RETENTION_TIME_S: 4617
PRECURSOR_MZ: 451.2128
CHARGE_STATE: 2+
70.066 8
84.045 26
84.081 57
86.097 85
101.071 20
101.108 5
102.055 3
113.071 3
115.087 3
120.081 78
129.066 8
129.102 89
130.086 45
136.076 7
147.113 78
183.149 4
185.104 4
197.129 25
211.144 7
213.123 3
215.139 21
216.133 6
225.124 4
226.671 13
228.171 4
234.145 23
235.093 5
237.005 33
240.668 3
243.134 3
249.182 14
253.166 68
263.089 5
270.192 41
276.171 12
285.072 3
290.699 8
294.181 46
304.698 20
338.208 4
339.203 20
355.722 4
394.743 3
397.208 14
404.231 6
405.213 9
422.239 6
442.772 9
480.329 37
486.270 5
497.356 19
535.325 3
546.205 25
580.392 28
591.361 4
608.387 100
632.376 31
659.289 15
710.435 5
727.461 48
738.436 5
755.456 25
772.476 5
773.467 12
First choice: EILC[Methylthio]YSK, very high, 99%
Elemental formula: C39H64N8O12S2
Monoisotopic mass: 900.4085 Da
Precursor error: +2.8 ppm
Intensity explained: 38%
Bonds covered: 5 of 6
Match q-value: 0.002
Protein: Fatty acid synthase subunit alpha (FAS2, P19097)
Taxon: Saccharomyces cerevisiae
Precursor neutral mass: 900.411 Da
Residues the ladder does not order: E1-I2
Peak identities: 147.11: y1, 234.15: y2, 397.21: y3, 546.21: y4, 659.29: y5, 243.13: b2, 129.10: y1-H2O, 130.09: y1-NH3, 216.13: y2-H2O, 225.12: b2-H2O, 338.21: b3-H2O, 102.06: a1, 215.14: a2, 84.05: immonium E-H2O, 84.08: immonium K-NH3, 86.10: immonium L/I, 101.11: immonium K, 136.08: immonium Y

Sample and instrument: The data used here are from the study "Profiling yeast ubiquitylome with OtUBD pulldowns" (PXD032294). Sample source (organism): Saccharomyces cerevisiae. Recorded for this sample: material: whole cell lysate, affinity pulldown eluate; medium: YPD; time: mid-exponential phase. The protease used was trypsin. MS used: Q Exactive.